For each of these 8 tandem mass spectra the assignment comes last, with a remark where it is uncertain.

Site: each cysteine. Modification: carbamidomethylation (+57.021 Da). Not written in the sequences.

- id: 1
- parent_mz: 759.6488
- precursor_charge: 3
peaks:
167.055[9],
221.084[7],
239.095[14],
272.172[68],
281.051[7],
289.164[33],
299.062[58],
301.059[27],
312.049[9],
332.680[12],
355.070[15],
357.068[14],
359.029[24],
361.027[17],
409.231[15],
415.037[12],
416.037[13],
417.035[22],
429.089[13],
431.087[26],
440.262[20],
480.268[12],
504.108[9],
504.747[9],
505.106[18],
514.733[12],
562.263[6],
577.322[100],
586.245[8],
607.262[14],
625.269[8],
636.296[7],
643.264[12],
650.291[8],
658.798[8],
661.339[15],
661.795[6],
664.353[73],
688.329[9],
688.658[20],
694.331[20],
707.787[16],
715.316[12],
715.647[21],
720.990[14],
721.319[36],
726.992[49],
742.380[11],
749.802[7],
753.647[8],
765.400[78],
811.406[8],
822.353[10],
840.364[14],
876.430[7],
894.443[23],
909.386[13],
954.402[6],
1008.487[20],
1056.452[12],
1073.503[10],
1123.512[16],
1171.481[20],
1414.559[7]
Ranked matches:
1. TRS[Phospho]LSSQS[Phospho]FDNETSPAHPR (40%)
2. T[Phospho]RSLSSQS[Phospho]FDNETSPAHPR (40%)
3. TRSLS[Phospho]SQS[Phospho]FDNETSPAHPR (5%)
Fragment ions for the first candidate: 577.322 (y5), 765.400 (y7), 664.353 (y6), 272.172 (y2), 726.992 (prec-98(3+)), 289.164 (y5(2+)), 894.443 (y8), 440.262 (b4-98), 1008.487 (y9), 1171.481 (b10-98), 1123.512 (y10), 707.787 (b12-98(2+)), 409.231 (y3), 607.262 (b5-18), 840.364 (b7), 909.386 (b8-98), 480.268 (y4), 643.264 (b11-98(2+)), 332.680 (y6(2+)), 1056.452 (b9-98), 742.380 (b7-98), 822.353 (b7-18), 504.747 (y9(2+)), 586.245 (b10-98(2+)), 753.647 (prec-18(3+)), 625.269 (b5), 1414.559 (b12-98), 876.430 (y8-18), 562.263 (y10(2+)), 954.402 (b17-98(2+))

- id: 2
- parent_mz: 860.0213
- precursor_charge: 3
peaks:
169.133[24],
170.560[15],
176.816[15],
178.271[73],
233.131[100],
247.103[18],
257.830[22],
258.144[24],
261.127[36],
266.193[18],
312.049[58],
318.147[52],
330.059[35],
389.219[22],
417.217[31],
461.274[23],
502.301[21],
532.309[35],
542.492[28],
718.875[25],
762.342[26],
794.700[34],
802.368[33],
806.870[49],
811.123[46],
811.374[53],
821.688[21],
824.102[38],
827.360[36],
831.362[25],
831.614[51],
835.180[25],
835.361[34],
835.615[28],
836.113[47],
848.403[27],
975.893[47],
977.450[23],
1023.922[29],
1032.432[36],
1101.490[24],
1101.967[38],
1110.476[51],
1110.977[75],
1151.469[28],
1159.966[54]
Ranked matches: unknown

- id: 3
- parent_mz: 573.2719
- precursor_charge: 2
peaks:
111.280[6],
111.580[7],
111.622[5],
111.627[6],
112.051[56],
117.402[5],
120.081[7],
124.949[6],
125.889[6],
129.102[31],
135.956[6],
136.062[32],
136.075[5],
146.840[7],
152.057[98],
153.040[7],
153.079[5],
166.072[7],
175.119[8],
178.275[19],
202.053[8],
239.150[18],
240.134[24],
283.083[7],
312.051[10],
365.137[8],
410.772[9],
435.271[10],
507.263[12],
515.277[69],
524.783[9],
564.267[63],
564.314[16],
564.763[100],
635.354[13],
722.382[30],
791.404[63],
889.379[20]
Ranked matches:
1. QKS[Phospho]SAEFLR (95%)
Fragment ions: 564.763 (prec-17(2+)), 564.267 (prec-18(2+)), 791.404 (y7-98), 722.382 (y6), 240.134 (b2-17), 889.379 (y7), 239.150 (b2-18), 564.314 (y4), 635.354 (y5), 435.271 (y3), 175.119 (y1), 120.081 (Imm-F)

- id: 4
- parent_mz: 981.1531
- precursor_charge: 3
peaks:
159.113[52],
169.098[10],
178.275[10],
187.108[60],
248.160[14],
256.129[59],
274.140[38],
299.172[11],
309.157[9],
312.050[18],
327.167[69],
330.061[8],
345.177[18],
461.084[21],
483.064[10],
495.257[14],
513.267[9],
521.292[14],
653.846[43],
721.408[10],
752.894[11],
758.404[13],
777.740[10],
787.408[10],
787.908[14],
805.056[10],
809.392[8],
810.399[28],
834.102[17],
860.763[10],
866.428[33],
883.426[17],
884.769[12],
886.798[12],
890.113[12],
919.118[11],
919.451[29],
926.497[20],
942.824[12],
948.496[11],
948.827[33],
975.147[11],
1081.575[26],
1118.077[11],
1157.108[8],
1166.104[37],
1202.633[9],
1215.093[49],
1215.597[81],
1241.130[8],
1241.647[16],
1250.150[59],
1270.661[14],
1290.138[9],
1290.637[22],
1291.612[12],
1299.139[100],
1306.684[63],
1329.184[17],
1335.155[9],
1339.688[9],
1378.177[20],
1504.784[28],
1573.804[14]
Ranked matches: unassigned

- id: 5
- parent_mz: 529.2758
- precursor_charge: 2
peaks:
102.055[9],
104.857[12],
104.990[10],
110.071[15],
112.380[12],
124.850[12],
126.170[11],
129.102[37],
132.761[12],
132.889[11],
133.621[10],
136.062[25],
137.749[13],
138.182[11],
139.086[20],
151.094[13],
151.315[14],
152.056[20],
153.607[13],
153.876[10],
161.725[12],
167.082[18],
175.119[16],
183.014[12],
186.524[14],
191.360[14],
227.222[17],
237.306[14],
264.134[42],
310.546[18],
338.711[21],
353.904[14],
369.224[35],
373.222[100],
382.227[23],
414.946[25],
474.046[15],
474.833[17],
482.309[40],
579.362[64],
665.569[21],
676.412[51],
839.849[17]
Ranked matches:
1. ITS[Phospho]PPLPPR (85%)
2. IT[Phospho]SPPLPPR (10%)
Fragment ions for the first candidate: 373.222 (y7-98(2+)), 579.362 (y5), 676.412 (y6), 482.309 (y4), 369.224 (y3), 338.711 (y6(2+)), 175.119 (y1)

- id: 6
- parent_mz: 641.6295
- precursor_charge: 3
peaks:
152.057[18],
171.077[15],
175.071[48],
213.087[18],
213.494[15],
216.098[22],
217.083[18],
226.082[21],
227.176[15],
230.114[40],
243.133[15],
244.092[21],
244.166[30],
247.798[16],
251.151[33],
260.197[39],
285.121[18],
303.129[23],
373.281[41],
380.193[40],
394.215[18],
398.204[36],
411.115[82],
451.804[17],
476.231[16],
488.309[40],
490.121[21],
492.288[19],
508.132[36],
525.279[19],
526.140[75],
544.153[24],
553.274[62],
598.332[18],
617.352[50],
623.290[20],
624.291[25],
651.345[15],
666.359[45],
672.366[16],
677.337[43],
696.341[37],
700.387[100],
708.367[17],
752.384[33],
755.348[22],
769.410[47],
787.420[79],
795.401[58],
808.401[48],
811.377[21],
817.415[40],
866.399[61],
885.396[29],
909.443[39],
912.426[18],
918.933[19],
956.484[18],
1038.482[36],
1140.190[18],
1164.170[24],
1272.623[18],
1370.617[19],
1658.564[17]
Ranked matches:
1. SSQIHIENEST[Phospho]EDILK (70%)
2. SSQIHIENES[Phospho]TEDILK (30%)
Fragment ions for the first candidate: 700.387 (y6-98), 787.420 (y7-98), 553.274 (b5), 866.399 (y14-17(2+)), 795.401 (b7), 617.352 (y5), 175.071 (b2), 666.359 (b6), 373.281 (y3), 488.309 (y4), 380.193 (internal HIE), 909.443 (b8), 260.197 (y2), 1038.482 (b9), 398.204 (b7(2+)), 251.151 (internal IH), 885.396 (y7), 303.129 (b3), 216.098 (internal SQ), 226.082 (internal EN-18), 244.092 (internal EN), 492.288 (internal QIHI), 525.279 (a5), 1370.617 (y11), 285.121 (b3-18), 217.083 (internal ES), 394.215 (y7-98(2+)), 1272.623 (y11-98), 227.176 (internal IL), 243.133 (internal IE)

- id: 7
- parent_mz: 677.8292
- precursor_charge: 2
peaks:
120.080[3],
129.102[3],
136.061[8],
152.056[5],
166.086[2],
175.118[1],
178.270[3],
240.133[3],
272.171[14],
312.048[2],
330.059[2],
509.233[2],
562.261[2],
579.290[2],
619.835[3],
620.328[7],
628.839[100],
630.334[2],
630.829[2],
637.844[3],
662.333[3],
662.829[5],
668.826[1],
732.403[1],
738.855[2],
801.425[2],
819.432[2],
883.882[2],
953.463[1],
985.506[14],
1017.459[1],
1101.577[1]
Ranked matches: unidentified

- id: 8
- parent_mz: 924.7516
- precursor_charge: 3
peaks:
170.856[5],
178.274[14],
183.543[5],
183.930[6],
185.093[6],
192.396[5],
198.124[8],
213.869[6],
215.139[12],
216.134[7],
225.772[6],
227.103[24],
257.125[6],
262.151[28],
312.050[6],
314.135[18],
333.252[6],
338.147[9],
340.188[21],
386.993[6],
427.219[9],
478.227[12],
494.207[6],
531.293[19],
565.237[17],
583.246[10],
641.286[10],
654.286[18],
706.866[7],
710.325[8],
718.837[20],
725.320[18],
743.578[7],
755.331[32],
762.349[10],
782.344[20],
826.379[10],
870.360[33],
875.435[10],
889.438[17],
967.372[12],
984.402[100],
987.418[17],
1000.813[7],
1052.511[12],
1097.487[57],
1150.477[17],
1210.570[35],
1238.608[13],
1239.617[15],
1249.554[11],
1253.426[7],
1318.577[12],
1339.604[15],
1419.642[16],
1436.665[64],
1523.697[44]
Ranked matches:
1. SKS[Phospho]FVGTAEYVSPELLNDNYTDSR (80%)
2. S[Phospho]KSFVGTAEYVSPELLNDNYTDSR (10%)
3. SKSFVGT[Phospho]AEYVSPELLNDNYTDSR (5%)
Fragment ions for the first candidate: 984.402 (y8), 1436.665 (y12), 1097.487 (y9), 1523.697 (y13), 1210.570 (y10), 870.360 (y7), 755.331 (y6), 262.151 (y2), 227.103 (internal PE), 340.188 (internal PEL), 718.837 (y12(2+)), 531.293 (b5-98), 314.135 (internal SPE), 987.418 (b9), 1150.477 (b10), 889.438 (b9-98), 1419.642 (y12-17), 1239.617 (b12-98 isotope), 1339.604 (y11), 1238.608 (b12-98), 1318.577 (b12-18), 1052.511 (b10-98), 967.372 (y8-17), 478.227 (y4), 1249.554 (b11), 641.286 (y5), 762.349 (y13(2+)), 427.219 (internal SPEL), 710.325 (y12-17(2+)), 198.124 (b2-18), 216.134 (b2), 494.207 (b9(2+)), 185.093 (internal SP)

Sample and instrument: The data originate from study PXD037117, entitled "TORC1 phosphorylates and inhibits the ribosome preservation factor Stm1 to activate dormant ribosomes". Organisms in this study: Saccharomyces cerevisiae and Homo sapiens. The mass spectrometer used for acquisition was Orbitrap Fusion Lumos.